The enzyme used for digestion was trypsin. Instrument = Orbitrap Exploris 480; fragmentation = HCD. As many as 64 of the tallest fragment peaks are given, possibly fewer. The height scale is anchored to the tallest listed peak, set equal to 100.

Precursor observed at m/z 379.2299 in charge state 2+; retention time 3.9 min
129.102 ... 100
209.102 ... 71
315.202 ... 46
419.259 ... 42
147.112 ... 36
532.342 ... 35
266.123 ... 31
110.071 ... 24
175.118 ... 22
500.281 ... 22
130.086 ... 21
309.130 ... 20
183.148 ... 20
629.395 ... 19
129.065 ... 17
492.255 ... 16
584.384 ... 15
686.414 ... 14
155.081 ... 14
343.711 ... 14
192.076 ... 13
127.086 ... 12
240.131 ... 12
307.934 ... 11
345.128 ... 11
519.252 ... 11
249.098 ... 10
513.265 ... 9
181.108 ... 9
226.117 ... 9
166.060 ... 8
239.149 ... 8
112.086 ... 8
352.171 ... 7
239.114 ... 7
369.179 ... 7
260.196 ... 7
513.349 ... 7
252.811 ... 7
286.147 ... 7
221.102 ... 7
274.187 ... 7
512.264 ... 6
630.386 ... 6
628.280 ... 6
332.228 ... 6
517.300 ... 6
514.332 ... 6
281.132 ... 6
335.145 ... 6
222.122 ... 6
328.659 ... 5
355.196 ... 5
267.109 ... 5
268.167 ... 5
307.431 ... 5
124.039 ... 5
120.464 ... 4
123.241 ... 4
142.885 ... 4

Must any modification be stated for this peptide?
Negative.

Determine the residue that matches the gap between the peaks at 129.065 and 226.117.
For a gap of 97.052, the match is proline (P), with residue mass 97.053.

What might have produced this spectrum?
  AGPLSGKK (prob. 0.99)

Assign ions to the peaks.
147.112 is y1; 332.228 is y3; 419.259 is y4; 532.342 is y5; 629.395 is y6; 315.202 is y6^2; 686.414 is y7; 343.711 is y7^2; 129.065 is b2; 226.117 is b3; 129.102 is y1-H2O; 130.086 is y1-NH3; 514.332 is y5-H2O; 355.196 is int. GPLS